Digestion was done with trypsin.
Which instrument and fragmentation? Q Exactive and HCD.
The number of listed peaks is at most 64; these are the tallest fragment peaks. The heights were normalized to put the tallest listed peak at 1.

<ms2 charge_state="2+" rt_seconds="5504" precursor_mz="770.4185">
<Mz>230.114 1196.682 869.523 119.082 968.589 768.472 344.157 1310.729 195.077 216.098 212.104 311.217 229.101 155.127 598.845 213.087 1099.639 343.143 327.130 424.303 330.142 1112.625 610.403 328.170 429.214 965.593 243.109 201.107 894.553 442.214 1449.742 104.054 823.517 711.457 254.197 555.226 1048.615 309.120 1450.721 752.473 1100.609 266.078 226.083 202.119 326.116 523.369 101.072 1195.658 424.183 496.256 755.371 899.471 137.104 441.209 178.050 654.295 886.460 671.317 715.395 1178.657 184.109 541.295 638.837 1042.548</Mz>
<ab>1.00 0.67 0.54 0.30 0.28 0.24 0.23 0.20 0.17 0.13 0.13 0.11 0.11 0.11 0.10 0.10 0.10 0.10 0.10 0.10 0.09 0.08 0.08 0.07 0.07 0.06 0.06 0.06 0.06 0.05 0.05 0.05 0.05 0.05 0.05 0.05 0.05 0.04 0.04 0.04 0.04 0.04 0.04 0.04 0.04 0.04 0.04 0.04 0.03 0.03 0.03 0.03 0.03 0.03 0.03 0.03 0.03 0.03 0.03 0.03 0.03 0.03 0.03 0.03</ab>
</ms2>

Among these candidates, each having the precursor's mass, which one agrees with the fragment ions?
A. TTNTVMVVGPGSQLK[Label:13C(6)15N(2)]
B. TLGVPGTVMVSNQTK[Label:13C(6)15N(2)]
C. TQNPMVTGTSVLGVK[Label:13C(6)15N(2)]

The answer is TQNPMVTGTSVLGVK[Label:13C(6)15N(2)], option C.

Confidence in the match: 99%
Peak identities:
imm Q	101.072
imm M	104.054
y1	155.127
internal PM-28	201.107
a2	202.119
b2-18	212.104
b2-17	213.087
internal PM	229.101
b2	230.114
internal QN	243.109
y2	254.197
y3	311.217
b3-17	327.130
internal PMV	328.170
internal NPM	343.143
b3	344.157
b4-17	424.183
y4	424.303
b4	441.209
internal NPMV	442.214
y5	523.369
b5-17	555.226
y12(2+)	598.845
y6	610.403
b6-17	654.295
b6	671.317
y7	711.457
y8	768.472
y9	869.523
y10	968.589
y11	1099.639
y12	1196.682
y13	1310.729